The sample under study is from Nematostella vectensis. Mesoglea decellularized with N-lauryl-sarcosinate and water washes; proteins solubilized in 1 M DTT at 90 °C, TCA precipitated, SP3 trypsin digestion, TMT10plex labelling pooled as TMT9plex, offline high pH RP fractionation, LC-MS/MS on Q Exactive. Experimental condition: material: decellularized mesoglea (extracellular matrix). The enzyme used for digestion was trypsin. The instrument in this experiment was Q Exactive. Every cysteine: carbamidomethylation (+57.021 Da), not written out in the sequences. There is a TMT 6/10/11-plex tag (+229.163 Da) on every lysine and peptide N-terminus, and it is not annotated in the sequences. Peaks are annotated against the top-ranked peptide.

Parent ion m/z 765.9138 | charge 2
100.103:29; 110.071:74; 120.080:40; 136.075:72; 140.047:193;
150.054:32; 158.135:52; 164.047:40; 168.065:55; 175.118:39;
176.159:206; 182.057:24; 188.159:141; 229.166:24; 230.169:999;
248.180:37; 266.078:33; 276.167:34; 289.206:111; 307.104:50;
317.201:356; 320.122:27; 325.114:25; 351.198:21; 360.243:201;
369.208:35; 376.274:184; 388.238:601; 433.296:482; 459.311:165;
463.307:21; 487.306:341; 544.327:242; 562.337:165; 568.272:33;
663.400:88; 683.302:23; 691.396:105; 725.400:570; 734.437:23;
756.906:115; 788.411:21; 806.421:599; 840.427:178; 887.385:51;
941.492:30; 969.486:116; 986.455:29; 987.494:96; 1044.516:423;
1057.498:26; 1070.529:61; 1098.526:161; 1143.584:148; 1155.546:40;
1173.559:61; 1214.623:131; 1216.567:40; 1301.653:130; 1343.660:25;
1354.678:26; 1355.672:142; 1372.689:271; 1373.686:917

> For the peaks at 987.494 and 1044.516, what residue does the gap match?
With a residue mass of 57.021, glycine (G) matches the gap of 57.022.

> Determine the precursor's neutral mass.
(m/z − 1.00728) × 2 = 1529.813 Da.

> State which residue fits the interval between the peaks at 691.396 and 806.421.
The observed gap, 115.025, agrees with the residue mass of aspartate (D), 115.027.

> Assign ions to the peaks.
376.274 = y1 +K; 433.296 = y2 +G; 562.337 = y3 +E; 725.400 = y4 +Y; 840.427 = y5 +D; 987.494 = y6 +F; 1044.516 = y7 +G; 1143.584 = y8 +V; 1214.623 = y9 +A; 317.201 = b1 +S; 388.238 = b2 +A; 487.306 = b3 +V; 544.327 = b4 +G; 691.396 = b5 +F; 806.421 = b6 +D; 969.486 = b7 +Y; 1098.526 = b8 +E; 1155.546 = b9 +G; 788.411 = b6-H2O; 289.206 = a1; 360.243 = a2; 459.311 = a3; 663.400 = a5; 941.492 = a7; 1070.529 = a8; 756.906 = precursor-H2O++; 320.122 = int GFD; 120.080 = F immonium; 136.075 = Y immonium; 230.169 = whole tag

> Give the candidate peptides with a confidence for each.
SAVGFDYEGK
Conf.: very high, 99%

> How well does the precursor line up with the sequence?
The m/z should be 765.9139 in theory, so the error is -0.1 ppm.

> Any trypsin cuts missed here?
Missed sites: 0.

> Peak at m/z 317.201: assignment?
m/z 317.201 is b1: the first residue (S), charge 1+.